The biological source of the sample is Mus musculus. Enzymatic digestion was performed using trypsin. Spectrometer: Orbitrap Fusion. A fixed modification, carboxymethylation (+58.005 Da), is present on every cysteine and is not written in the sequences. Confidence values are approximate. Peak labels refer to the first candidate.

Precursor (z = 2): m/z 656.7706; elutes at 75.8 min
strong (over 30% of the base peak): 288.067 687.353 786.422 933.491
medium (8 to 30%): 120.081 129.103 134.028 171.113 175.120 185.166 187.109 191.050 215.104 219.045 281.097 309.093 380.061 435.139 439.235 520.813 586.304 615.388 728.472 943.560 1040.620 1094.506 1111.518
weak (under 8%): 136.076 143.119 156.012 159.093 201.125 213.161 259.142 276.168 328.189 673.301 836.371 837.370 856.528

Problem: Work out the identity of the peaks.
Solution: 175.120 y1 +R; 276.168 y2 +T; 439.235 y3 +Y; 586.304 y4 +F; 687.353 y5 +T; 786.422 y6 +V; 933.491 y7 +F; 1094.506 y8 +C; 219.045 b2 +GC; 380.061 b3 +C; 259.142 y2-NH3; 191.050 a2; 201.125 int(VT); 281.097 int(CF-CO); 309.093 int(CF); 120.081 immonium F; 136.076 immonium Y

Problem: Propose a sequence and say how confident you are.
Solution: GCCFVTFYTR 0.99

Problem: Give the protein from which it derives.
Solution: CUGBP Elav-like family member 1 (Celf1, P28659), residues 60 to 69 (shared; other genes: 1).